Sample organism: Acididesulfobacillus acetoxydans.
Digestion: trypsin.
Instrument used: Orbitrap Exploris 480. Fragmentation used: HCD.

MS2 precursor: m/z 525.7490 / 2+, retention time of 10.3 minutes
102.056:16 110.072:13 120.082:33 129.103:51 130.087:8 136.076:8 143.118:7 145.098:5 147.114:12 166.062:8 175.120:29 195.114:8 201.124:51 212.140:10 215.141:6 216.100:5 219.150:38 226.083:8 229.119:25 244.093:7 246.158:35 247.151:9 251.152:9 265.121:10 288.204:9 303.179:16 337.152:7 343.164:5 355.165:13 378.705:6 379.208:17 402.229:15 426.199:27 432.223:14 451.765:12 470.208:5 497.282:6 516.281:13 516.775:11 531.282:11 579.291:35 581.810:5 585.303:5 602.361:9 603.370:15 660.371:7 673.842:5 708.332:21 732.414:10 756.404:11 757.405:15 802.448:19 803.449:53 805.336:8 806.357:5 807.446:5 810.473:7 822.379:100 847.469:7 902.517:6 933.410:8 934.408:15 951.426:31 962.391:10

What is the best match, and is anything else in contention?
* VENEFEQR (firm)

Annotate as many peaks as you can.
175.120 y1
303.179 y2
432.223 y3
579.291 y4
708.332 y5
822.379 y6
951.426 y7
229.119 b2
343.164 b3
933.410 y7-18
201.124 a2
102.056 imm E
120.082 imm F

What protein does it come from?
RNA polymerase sigma factor (DEACI_1516, A0A8S0VX47), residues 176 to 183.

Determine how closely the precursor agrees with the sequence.
Expected m/z 525.7462; deviation +5.4 ppm.

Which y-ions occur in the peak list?
y1, y2, y3, y4, y5, y6 and y7.